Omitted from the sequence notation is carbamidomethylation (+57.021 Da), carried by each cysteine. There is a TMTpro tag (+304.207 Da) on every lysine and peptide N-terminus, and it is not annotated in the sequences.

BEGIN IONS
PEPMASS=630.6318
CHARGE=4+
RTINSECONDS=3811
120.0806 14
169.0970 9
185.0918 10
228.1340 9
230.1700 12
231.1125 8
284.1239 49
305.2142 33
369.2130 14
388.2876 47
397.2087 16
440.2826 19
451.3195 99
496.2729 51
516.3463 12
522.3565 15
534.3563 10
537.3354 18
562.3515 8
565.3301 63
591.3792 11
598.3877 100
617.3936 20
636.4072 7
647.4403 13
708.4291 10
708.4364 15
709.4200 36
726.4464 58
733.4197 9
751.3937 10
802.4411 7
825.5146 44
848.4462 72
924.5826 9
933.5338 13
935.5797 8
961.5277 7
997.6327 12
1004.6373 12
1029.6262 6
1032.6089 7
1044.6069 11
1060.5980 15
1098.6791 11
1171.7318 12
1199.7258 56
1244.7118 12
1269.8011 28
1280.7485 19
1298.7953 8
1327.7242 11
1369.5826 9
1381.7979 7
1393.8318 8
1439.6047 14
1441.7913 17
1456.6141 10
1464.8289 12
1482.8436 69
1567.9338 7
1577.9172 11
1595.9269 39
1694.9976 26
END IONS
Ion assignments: 451.3195 = y1 +K, 598.3877 = y2 +F, 726.4464 = y3 +Q, 825.5146 = y4 +V, 924.5826 = y5 +V, 1199.7258 = b5, 1482.8436 = b8 +PAD, 1595.9269 = b9 +I, 1694.9976 = b10 +V, 708.4364 = y3-H2O, 709.4200 = y3-NH3, 1464.8289 = b8-H2O, 1577.9172 = b9-H2O, 1171.7318 = a5, 1567.9338 = a9, 169.0970 = int. PA, 228.1340 = int. VQ, 284.1239 = int. PAD, 397.2087 = int. PADI, 496.2729 = int. PADIV, 516.3463 = int. TK-H2O, 534.3563 = int. TK, 120.0806 = immonium F, 305.2142 = intact tag
Proposed peptides:
1. TTKPYPADIVVQFK, probability 0.99
Error: +0.0 ppm | Bond coverage: 7 of 13 | Taxon: Rattus norvegicus | Precursor neutral mass: 2518.498 Da | Stretches of unproven order: T1-Y5, P6-D8

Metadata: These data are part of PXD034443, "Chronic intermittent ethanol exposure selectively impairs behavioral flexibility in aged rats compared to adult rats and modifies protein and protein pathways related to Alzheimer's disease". Sampled organism(s): Rattus norvegicus. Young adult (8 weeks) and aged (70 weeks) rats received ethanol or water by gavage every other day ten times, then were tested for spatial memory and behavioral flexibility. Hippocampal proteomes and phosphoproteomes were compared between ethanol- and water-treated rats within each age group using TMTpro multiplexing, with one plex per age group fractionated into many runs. Sample conditions: material: hippocampus; time: young adult (8 weeks old at start); tmt mix: ethanol gavage and water gavage rats; fraction: 17. Proteins were subjected to digestion with trypsin. Mass spectrometer: Q Exactive HF.